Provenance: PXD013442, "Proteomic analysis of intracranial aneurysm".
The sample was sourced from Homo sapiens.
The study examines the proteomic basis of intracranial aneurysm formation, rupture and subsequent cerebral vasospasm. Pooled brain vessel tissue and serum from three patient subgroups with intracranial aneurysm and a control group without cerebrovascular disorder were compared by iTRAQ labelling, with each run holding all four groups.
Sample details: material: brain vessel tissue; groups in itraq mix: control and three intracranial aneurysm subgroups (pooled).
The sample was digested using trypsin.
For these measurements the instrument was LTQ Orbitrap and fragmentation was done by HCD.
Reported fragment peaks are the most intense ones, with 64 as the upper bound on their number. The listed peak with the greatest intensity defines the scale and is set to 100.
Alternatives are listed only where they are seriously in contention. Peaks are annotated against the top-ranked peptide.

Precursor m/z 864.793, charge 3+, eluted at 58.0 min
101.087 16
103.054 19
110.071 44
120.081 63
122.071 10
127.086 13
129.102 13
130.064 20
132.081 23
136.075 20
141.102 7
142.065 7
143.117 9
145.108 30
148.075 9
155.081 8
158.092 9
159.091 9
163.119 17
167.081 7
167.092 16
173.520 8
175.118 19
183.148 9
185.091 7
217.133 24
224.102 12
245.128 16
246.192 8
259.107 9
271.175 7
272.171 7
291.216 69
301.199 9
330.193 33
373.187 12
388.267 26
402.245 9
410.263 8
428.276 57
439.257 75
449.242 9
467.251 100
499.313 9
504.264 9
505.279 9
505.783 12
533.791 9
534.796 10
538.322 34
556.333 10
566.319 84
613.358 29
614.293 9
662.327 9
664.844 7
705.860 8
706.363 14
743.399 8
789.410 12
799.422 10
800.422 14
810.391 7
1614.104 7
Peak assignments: 291.216 -> y(1), 428.276 -> y(2), 499.313 -> y(3), 556.333 -> y(4), 613.358 -> y(5), 799.422 -> y(7), 505.279 -> y(9)^2+, 533.791 -> y(10)^2+, 330.193 -> b(2), 467.251 -> b(3), 566.319 -> b(4), 410.263 -> y(2)-H2O, 538.322 -> y(4)-H2O, 449.242 -> b(3)-H2O, 789.410 -> b(7)-H2O, 439.257 -> a(3), 127.086 -> internal-PG-CO, 155.081 -> internal-PG, 167.081 -> internal-SP-H2O, 185.091 -> internal-SP, 217.133 -> internal-PF-CO, 245.128 -> internal-PF, 373.187 -> internal-PFQ, 614.293 -> internal-PGSPFQ, 110.071 -> imm. H, 120.081 -> imm. F, 145.108 -> tag ion
Best match: [+144.1021]-GQHVPGSPFQFTVGPLGEGGAHK[+144.1021]
Certainty: almost certain
Elemental formula: C112[13C]6H178N32[15N]2O32
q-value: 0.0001